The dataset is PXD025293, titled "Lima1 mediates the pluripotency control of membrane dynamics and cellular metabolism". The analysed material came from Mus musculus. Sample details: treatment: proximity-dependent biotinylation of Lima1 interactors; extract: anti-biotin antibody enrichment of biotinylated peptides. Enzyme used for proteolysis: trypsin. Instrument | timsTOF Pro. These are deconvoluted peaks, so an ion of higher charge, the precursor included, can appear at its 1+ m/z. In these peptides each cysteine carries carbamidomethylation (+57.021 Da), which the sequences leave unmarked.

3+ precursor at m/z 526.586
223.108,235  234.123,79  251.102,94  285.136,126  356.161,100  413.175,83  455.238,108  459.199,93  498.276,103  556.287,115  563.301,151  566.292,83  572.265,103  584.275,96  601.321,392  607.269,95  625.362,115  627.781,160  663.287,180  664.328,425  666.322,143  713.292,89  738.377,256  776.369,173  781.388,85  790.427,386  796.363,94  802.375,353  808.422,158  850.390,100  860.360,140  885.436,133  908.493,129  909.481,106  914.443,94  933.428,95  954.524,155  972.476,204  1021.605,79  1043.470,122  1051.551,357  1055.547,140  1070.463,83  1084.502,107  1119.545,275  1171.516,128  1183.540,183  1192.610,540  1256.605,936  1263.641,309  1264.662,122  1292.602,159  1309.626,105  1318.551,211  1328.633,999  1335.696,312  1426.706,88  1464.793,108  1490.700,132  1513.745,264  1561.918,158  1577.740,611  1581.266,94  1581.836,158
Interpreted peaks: y6 at 802.38, y8 +GI at 972.48, y9 +F at 1119.55, y10 +H at 1256.61, y11^2 +A at 664.33, y12 +Y at 1490.70, b2 +SY at 251.10, b4 +AH at 459.20, b6 +FG at 663.29, b7 +I at 776.37, b10 +HEE at 1171.52, b11 +M(ox) at 1318.55, y5-CH4SO at 601.32, y6-CH4SO at 738.38, y9-CH4SO at 1055.55, y10-CH4SO at 1192.61, y11-CH4SO at 1263.64, y11-H2O at 1309.63, y12-CH4SO at 1426.71, a2 at 223.11, precursor at 1577.74, int. HFGI at 455.24
ID: SYAHFGIHEEM(ox)LK, probability 99%
PTMs: oxidation on M11; Formula: C71H104N18O21S; Backbone bonds with an ion: 9 of 12; Cleavage: one end was not made by the enzyme